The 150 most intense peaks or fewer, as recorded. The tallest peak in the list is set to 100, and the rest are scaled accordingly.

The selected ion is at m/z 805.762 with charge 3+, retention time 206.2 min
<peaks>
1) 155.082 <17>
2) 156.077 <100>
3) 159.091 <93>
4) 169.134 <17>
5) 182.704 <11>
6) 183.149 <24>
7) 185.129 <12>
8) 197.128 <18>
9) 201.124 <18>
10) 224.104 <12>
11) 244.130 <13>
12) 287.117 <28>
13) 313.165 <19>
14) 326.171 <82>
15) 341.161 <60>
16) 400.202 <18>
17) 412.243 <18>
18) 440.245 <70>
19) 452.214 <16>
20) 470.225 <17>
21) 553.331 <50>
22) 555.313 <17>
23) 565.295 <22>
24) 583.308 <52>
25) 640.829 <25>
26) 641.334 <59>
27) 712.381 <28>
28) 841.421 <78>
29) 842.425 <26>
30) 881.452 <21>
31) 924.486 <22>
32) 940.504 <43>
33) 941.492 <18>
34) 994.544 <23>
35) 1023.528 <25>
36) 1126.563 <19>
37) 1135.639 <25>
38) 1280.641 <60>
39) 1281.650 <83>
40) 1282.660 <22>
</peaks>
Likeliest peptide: GSPIDLPVSGVIPGWVEALQLMH
Probability correct: 0.99
Molecular formula: C111H175N27O31S
Monoisotopic mass: 2414.2668 Da
Matched intensity: 80%
Backbone bonds with an ion: 11 of 22
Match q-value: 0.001
Protein: Peptidyl-prolyl cis-trans isomerase (PA3262, Q9HYX8)
Protein's organism: Pseudomonas aeruginosa
Precursor neutral mass: 2414.264 Da
Marked peaks:
- internal PG, 155.082
- y(1), 156.077
- imm. W, 159.091
- internal PV-CO, 169.134
- internal AL, 185.129
- internal PV, 197.128
- b(3)-H2O, 224.104
- internal VSG, 244.130
- y(2), 287.117
- internal PID, 326.171
- internal PGW, 341.161
- y(3), 400.202
- b(5)-H2O, 452.214
- b(5), 470.225
- internal PVSGVI, 553.331
- a(6), 555.313
- b(6)-H2O, 565.295
- b(6), 583.308
- y(11)^2, 640.829
- y(5), 641.334
- y(6), 712.381
- y(7), 841.421
- y(7) 13C, 842.425
- y(8), 940.504
- y(9), 1126.563
- b(12), 1135.639
- y(11), 1280.641
- y(11) 13C, 1281.650
- y(11) 13C2, 1282.660

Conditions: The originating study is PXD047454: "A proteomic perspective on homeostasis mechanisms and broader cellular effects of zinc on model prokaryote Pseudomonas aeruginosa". Taxon: Pseudomonas aeruginosa PAO1. The sample: material: cells; medium: M9 minimal medium; time: 16 h (mid-log phase). Proteins were subjected to digestion with trypsin. These spectra were measured on Q Exactive.